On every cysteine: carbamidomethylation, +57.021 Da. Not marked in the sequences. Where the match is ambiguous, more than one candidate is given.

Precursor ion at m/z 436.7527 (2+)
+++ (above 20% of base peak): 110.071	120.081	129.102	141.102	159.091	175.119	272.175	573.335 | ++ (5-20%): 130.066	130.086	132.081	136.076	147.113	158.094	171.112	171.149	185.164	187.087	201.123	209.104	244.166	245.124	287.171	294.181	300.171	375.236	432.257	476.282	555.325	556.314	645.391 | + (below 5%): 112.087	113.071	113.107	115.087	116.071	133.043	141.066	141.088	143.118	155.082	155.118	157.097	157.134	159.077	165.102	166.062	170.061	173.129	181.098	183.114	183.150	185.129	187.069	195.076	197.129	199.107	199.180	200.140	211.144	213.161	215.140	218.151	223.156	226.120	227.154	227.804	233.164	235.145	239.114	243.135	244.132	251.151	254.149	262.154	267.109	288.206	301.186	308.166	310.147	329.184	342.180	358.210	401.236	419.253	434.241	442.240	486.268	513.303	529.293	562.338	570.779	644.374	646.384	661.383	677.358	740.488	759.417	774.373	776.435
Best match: LWPTLSR (high)
Formula: C41H65N11O10; Calculated monoisotopic mass: 871.4916 Da; Precursor error: -0.8 ppm; Backbone bonds with an ion: 6 of 6; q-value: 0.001; Source protein: Myotubularin-related protein 5 (Sbf1, Q6ZPE2); Taxon: Mus musculus; Neutral mass: 871.491 Da
Peak assignments: y5+ 573.335, y1+ 175.119, a2+ 272.175, immonium W 159.091, y4+ 476.282, y5++ 287.171, y3+ 375.236, y5-H2O+ 555.325, y5-NH3+ 556.314, b2+ 300.171, y1-NH3+ 158.094, y2-NH3+ 245.124, y3-NH3+ 358.210, y6+ 759.417, y2+ 262.154, immonium R-NH3 112.087

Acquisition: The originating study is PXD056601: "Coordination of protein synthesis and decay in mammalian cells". In terms of species, the sample is from Mus musculus. Protease for the digest: trypsin. Tandem mass spectra were obtained on Orbitrap Exploris 480 by means of HCD fragmentation.